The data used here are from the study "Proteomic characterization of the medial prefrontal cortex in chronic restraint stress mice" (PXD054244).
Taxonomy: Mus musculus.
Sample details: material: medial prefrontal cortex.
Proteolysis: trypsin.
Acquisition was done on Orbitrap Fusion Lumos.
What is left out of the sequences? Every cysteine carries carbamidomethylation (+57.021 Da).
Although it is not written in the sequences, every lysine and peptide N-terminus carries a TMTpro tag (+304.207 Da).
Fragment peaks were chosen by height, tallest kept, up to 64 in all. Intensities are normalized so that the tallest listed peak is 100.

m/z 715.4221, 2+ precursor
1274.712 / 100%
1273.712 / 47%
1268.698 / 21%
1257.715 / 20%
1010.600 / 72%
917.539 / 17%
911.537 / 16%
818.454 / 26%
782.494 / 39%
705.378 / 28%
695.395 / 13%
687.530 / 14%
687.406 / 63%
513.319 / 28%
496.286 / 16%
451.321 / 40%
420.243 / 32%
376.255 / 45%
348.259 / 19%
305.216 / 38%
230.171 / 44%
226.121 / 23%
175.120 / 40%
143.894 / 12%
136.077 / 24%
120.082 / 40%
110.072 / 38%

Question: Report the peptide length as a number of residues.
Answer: 10 residues.

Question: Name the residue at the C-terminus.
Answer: The residue is arginine (R).

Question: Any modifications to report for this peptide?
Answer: No reportable modification.

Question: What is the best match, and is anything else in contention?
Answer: DVEGLVPQIR, 0.99

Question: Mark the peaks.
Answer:
- 1010.600: y9
- 175.120: y1
- 782.494: y7
- 305.216: cleaved tag
- 420.243: b1
- 705.378: b4
- 513.319: y4
- 818.454: b5
- 917.539: b6
- 911.537: y8
- 496.286: y4-NH3

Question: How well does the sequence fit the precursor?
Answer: We calculate m/z 715.4203, so the error is +2.5 ppm.

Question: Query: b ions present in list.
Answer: b1, b4, b5 and b6.

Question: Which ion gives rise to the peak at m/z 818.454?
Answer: Identity of m/z 818.454: b5 - the first 5 residues (DVEGL), charge 1+.

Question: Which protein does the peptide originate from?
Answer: Testis-specific Y-encoded-like protein 1 (Tspyl1, O88852), residues 56 to 65.